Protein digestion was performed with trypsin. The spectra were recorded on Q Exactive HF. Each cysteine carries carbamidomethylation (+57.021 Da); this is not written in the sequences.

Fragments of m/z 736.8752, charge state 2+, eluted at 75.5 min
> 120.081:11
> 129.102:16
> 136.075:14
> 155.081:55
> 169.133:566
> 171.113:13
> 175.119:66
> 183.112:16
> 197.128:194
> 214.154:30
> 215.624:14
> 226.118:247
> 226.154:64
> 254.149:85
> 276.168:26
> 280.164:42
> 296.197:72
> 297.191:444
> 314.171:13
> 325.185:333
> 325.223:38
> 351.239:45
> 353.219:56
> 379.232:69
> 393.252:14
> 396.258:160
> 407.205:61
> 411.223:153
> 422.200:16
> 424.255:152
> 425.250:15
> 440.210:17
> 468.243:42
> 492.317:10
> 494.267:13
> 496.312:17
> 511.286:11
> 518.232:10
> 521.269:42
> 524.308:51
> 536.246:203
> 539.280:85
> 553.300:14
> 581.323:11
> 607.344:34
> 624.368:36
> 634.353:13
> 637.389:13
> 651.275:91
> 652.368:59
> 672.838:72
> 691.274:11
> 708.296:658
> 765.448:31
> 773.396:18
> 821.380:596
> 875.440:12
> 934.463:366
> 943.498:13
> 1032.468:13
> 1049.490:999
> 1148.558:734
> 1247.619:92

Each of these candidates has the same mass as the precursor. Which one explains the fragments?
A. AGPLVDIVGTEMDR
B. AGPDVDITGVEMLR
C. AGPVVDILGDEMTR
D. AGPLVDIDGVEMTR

Choose C, AGPVVDILGDEMTR. Match counts for b and y ions: 8 for A, 5 for B, 18 for C and 8 for D.

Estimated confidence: 0.99
What each peak is: y(1) 175.119, y(2) 276.168, y(3) 407.205, y(4) 536.246, y(5) 651.275, y(6) 708.296, y(7) 821.380, y(8) 934.463, y(9) 1049.490, y(10) 1148.558, y(11) 1247.619, y(12)++ 672.838, b(3) 226.118, b(4) 325.185, b(5) 424.255, b(6) 539.280, b(7) 652.368, b(8) 765.448, y(4)-H2O 518.232, y(6)-NH3 691.274, y(9)-NH3 1032.468, b(6)-H2O 521.269, b(7)-H2O 634.353, a(4) 297.191, a(5) 396.258, a(6) 511.286, a(7) 624.368, internal-GP 155.081, internal-PV-CO 169.133, internal-LG 171.113, internal-PV 197.128, internal-GPV 254.149, internal-PVV 296.197, internal-VVD 314.171, internal-GPVV 353.219, internal-PVVD 411.223, internal-PVVDI 524.308, internal-PVVDIL 637.389